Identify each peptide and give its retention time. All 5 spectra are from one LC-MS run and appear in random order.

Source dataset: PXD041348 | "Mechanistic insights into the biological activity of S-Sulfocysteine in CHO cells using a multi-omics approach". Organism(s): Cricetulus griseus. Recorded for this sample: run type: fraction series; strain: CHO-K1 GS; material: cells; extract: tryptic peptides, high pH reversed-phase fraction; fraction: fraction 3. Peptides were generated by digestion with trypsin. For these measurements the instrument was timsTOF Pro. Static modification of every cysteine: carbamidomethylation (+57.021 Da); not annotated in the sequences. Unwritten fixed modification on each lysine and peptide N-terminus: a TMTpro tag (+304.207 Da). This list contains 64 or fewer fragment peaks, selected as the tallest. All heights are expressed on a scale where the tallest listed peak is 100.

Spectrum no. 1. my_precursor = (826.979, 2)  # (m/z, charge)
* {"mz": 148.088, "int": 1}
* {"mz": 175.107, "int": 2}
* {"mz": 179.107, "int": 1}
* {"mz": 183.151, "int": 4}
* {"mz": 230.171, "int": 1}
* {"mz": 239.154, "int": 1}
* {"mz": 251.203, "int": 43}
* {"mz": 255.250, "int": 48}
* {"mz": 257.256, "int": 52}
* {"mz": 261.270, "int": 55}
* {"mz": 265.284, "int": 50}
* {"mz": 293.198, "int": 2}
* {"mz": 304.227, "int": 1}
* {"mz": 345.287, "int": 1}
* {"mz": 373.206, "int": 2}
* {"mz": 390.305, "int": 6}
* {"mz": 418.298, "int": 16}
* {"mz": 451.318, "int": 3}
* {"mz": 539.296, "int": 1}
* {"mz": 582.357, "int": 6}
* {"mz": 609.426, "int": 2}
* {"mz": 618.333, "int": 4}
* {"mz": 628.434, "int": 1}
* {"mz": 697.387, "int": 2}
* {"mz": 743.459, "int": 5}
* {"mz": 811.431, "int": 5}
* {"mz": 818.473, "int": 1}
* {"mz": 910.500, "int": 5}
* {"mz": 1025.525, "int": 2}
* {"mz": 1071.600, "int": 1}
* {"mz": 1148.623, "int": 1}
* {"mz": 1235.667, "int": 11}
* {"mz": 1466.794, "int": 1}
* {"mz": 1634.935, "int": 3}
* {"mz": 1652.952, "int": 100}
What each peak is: [(451.318, "y1"), (582.357, "y2"), (697.387, "y3"), (811.431, "y4"), (910.500, "y5"), (1025.525, "y6"), (1235.667, "y8"), (618.333, "y8^2"), (418.298, "b1"), (628.434, "b3"), (743.459, "b4"), (1071.600, "b7"), (390.305, "a1"), (818.473, "p-17^2"), (1652.952, "p")]
Peptide matches:
#1 IPLDVNDMK, probability 0.99
Retention time: 122.5 min

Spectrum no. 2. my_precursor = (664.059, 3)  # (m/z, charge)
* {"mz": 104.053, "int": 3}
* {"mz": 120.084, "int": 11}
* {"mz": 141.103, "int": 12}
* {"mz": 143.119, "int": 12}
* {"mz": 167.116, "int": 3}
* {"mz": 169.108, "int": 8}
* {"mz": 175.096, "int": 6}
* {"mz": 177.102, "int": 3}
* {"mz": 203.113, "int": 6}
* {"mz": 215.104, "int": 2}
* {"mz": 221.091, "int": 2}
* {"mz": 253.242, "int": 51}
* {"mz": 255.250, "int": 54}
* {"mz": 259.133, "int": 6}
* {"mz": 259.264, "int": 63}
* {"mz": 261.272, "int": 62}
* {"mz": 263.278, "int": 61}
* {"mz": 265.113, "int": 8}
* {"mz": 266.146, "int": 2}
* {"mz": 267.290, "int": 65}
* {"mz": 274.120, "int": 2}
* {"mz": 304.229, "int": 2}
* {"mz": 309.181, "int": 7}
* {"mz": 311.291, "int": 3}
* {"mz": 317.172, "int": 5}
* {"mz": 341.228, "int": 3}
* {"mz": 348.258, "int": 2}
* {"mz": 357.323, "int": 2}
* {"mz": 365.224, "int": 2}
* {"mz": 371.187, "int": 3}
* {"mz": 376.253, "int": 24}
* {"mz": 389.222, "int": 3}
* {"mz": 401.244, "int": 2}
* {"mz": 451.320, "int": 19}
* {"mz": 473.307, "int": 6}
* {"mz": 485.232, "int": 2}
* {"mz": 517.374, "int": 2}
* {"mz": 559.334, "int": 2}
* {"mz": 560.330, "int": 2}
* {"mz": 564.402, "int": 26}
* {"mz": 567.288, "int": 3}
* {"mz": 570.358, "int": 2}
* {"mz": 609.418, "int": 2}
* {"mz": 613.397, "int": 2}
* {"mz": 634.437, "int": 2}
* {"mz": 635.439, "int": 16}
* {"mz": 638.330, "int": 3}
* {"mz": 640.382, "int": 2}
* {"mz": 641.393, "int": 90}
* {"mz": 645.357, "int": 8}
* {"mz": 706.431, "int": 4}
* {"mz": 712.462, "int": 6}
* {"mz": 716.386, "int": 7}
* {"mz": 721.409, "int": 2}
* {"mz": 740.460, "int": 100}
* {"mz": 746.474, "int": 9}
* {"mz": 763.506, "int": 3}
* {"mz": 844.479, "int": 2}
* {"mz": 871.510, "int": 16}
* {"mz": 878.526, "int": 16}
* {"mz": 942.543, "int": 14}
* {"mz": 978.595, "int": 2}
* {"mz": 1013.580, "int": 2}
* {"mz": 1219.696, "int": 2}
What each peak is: [(451.320, "y1"), (564.402, "y2"), (635.439, "y3"), (763.506, "y4"), (878.526, "y5"), (560.330, "y8^2"), (376.253, "b1"), (473.307, "b2"), (570.358, "b3"), (641.393, "b4"), (740.460, "b5"), (871.510, "b6"), (942.543, "b7"), (1013.580, "b8"), (746.474, "y4-17"), (348.258, "a1"), (613.397, "a4"), (215.104, "int. VD"), (274.120, "int. MAA"), (104.053, "M immonium")]
Peptide matches:
#1 APPAVMAAVDQALK, probability 0.99
Retention time: 147.4 min

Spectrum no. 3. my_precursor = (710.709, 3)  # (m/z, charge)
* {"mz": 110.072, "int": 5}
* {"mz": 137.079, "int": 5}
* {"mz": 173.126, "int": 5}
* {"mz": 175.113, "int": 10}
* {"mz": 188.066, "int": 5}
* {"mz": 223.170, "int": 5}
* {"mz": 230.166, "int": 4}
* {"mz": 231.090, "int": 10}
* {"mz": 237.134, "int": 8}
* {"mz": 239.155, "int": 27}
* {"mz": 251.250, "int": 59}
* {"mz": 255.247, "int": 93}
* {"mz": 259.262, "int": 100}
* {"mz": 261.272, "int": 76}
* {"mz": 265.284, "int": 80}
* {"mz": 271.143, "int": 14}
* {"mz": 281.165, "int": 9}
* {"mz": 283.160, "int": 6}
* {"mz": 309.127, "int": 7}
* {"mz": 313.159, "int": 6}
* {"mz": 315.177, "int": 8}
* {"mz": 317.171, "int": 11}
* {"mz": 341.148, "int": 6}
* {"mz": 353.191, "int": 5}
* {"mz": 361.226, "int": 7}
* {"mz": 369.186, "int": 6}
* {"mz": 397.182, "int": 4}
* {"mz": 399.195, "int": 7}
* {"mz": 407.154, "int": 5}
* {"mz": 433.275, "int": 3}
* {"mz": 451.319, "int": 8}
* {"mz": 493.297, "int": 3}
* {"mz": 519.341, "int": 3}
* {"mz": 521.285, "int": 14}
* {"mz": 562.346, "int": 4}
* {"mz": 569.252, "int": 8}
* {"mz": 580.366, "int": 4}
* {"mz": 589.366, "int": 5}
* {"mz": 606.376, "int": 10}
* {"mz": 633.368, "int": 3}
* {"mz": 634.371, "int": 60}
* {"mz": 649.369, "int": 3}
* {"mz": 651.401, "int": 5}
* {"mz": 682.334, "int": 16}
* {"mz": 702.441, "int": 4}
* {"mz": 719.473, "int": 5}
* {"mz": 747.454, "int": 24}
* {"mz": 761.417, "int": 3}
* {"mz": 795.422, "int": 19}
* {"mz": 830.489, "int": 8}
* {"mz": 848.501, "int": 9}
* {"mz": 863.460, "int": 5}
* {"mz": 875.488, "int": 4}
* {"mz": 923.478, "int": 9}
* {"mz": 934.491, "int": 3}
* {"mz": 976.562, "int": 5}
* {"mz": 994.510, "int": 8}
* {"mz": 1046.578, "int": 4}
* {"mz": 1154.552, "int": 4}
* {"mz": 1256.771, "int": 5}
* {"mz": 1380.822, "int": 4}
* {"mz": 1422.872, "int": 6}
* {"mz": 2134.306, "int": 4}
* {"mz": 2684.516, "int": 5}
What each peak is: [(569.252, "y4"), (682.334, "y5"), (795.422, "y6"), (923.478, "y7"), (994.510, "y8"), (1154.552, "y9"), (521.285, "b2"), (634.371, "b3"), (747.454, "b4"), (848.501, "b5"), (976.562, "b6"), (830.489, "b5-18"), (493.297, "a2"), (606.376, "a3")]
Peptide matches:
#1 DTLITQCAQILACYR, probability 0.99
Retention time: 132.5 min

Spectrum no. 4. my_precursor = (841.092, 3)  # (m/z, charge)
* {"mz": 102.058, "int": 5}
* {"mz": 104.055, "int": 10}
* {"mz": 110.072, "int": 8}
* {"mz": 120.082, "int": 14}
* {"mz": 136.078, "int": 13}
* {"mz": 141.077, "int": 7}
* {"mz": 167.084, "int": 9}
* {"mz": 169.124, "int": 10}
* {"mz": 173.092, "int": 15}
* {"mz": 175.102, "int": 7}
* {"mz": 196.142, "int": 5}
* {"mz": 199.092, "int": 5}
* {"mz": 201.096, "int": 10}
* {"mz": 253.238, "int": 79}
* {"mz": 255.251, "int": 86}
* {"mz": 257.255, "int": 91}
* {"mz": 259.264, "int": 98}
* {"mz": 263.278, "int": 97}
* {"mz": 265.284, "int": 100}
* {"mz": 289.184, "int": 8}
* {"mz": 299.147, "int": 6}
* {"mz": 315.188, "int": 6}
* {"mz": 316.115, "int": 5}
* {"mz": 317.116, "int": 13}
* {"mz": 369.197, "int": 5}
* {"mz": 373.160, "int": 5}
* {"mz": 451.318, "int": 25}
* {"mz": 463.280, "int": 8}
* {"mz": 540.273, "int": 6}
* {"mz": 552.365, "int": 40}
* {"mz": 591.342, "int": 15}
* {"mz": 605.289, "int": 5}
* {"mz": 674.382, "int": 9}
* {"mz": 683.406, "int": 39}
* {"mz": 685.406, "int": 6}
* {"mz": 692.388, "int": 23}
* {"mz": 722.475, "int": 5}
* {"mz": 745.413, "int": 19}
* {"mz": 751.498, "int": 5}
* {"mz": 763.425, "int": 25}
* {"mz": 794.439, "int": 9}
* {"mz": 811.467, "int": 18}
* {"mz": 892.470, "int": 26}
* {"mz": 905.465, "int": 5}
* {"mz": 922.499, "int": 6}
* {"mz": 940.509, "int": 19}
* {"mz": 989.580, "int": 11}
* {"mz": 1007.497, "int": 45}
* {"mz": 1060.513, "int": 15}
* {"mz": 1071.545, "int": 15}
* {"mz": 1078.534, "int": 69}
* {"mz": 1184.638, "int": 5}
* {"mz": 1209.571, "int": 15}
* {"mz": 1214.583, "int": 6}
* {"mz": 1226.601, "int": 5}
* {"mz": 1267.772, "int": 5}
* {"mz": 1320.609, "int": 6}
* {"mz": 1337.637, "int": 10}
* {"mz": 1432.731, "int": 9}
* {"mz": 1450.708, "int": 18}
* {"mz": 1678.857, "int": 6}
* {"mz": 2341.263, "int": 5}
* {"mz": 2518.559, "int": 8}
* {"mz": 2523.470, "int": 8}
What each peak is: [(451.318, "y1"), (552.365, "y2"), (683.406, "y3"), (811.467, "y4"), (940.509, "y5"), (1071.545, "y6"), (1184.638, "y7"), (463.280, "b2"), (591.342, "b3"), (692.388, "b4"), (763.425, "b5"), (892.470, "b6"), (1007.497, "b7"), (1078.534, "b8"), (1209.571, "b9"), (1337.637, "b10"), (1450.708, "b11"), (794.439, "y4-17"), (922.499, "y5-18"), (674.382, "b4-18"), (745.413, "b5-18"), (1060.513, "b8-18"), (1320.609, "b10-17"), (316.115, "int. AED"), (104.055, "M immonium")]
Peptide matches:
#1 ASQTAEDAMQIMEQMTK, probability 0.99
Retention time: 156.9 min

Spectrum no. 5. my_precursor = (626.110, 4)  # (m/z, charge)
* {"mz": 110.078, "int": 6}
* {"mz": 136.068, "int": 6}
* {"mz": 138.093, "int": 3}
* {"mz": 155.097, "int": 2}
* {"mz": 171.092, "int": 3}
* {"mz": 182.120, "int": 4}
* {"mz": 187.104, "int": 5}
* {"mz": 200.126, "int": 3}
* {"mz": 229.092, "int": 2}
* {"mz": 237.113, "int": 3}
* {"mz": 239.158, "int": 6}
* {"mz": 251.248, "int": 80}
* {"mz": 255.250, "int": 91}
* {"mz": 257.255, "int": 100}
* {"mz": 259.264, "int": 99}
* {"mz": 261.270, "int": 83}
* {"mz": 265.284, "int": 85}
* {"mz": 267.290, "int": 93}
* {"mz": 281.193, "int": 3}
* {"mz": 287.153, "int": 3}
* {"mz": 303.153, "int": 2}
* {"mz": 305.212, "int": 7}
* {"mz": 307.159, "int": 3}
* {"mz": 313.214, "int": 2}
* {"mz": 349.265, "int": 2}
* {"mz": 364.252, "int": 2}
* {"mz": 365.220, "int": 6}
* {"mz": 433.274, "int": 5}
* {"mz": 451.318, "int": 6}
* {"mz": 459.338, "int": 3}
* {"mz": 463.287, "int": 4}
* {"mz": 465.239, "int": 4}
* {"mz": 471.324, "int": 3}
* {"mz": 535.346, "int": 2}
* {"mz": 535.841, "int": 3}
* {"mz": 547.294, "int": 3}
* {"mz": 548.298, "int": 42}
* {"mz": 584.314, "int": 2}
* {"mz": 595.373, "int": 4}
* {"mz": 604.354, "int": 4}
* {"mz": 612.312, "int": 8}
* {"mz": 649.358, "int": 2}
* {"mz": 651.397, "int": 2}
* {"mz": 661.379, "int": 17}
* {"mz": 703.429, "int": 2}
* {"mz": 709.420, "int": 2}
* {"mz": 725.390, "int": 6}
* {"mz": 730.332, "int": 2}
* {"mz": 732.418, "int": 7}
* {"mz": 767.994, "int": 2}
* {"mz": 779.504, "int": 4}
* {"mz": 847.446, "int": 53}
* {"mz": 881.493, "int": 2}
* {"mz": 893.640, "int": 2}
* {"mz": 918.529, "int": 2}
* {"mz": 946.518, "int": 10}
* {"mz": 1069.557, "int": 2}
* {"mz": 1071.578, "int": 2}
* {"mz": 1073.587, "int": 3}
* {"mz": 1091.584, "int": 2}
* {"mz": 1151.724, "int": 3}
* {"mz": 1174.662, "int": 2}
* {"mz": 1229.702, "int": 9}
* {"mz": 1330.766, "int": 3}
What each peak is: [(451.318, "y1"), (535.346, "y4^2"), (1229.702, "y5"), (433.274, "b1"), (548.298, "b2"), (661.379, "b3"), (732.418, "b4"), (847.446, "b5"), (946.518, "b6"), (305.212, "tag ion")]
Peptide matches:
#1 QDLADVVQVCEGKK, probability 0.99
Retention time: 104.8 min